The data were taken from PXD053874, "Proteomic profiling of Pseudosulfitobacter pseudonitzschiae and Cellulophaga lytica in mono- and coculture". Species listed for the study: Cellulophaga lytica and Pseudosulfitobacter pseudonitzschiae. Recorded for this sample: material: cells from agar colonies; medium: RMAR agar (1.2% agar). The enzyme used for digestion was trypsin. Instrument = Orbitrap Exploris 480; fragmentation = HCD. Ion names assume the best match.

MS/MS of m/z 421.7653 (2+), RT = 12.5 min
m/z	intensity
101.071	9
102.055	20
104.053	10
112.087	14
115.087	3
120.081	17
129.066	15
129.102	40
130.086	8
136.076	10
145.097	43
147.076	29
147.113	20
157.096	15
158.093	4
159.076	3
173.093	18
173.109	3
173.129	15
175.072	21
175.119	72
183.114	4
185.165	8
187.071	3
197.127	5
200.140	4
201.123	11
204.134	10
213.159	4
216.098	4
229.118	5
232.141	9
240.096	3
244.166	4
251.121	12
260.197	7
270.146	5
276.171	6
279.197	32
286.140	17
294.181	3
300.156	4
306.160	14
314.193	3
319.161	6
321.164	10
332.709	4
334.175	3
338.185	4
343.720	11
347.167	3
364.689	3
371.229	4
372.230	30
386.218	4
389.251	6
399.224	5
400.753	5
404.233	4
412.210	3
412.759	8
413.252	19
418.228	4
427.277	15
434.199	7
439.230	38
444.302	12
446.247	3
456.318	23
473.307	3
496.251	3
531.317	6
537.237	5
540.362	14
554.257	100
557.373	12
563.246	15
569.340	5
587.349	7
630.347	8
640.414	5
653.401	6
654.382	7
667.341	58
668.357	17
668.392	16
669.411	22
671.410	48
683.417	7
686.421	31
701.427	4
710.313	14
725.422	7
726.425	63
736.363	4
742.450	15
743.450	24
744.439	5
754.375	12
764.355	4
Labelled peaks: 175.119 -> y1 | 444.302 -> y3 | 279.197 -> y4++ | 686.421 -> y5 | 343.720 -> y5++ | 743.450 -> y6 | 372.230 -> y6++ | 157.096 -> b2 | 286.140 -> b3 | 399.224 -> b4 | 158.093 -> y1-NH3 | 314.193 -> y2-NH3 | 427.277 -> y3-NH3 | 540.362 -> y4-NH3 | 669.411 -> y5-NH3 | 726.425 -> y6-NH3 | 129.102 -> a2 | 371.229 -> a4 | 412.759 -> precursor-H2O++ | 413.252 -> precursor-NH3++ | 300.156 -> int(GEI) | 102.055 -> E immonium | 112.087 -> R-NH3 immonium
Matches:
* VGEILRR [near certain, 98%]
Calculated monoisotopic mass: 841.5134 Da
Matched intensity: 35%
Bonds covered: 5 of 6
Neutral mass: 841.516 Da
Likely also present: SSIDTYR, charge 2, m/z 421.21; its peaks: 175.072 -> b2 | 338.185 -> y2 | 439.230 -> y3 | 554.257 -> y4 | 667.341 -> y5 | 754.375 -> y6